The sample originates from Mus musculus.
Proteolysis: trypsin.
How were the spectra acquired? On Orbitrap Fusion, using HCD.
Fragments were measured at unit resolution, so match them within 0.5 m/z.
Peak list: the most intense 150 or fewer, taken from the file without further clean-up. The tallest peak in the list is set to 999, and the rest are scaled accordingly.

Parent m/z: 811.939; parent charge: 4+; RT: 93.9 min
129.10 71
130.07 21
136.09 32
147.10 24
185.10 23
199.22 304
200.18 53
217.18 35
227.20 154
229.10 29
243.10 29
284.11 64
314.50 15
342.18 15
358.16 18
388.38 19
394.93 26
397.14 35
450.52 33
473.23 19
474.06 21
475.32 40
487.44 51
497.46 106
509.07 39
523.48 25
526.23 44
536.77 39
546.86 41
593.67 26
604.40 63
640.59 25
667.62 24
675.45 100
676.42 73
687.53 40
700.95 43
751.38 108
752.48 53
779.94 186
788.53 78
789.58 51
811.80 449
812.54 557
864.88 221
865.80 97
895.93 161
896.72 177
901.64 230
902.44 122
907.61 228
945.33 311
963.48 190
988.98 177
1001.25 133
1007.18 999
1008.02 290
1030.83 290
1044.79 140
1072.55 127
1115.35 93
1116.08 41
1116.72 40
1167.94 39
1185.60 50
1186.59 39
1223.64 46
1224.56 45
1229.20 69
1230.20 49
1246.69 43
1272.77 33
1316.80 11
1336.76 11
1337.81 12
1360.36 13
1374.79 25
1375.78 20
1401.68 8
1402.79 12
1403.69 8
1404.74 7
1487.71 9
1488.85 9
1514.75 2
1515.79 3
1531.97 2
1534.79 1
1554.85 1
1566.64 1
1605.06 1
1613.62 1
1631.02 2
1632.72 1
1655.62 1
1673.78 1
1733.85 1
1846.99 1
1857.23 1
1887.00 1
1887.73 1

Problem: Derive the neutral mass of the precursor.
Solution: Take the m/z, subtract 1.00728, multiply what remains by 4, and you get 3243.727 Da.

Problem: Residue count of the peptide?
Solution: Residue count: 28.

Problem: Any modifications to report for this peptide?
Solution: No, nothing to report.

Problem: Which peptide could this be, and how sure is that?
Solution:
#1 LIMSERDQVISELDKLQTEVELAESKLK, probability 0.99

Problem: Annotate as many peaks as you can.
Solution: y1 (147.10), y4 (475.32), y5 (604.40), y6 (675.45), y7 (788.53), y7^2 (394.93), y9^2 (509.07), y11 (1246.69), y12 (1374.79), y18^2 (1030.83), y18^3 (687.53), y25^3 (963.48), y26^3 (1007.18), y27^3 (1044.79), b2 (227.20), b8^2 (487.44), b9 (1072.55), b9^2 (536.77), b10 (1185.60), b11 (1272.77), b19^2 (1115.35), b21^2 (1229.20), y1-H2O (129.10), y2-NH3 (243.10), a2 (199.22), y26-H2O^3 or y26-NH3^3 (1001.25), y7 isotope (789.58), b10 isotope (1186.59), y12 isotope (1375.78)

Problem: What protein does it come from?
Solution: Disks large homolog 5 (Dlg5, E9Q9R9), residues 434 to 461.

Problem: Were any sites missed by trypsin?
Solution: 3; cleavage was missed after R6, K15 and K26.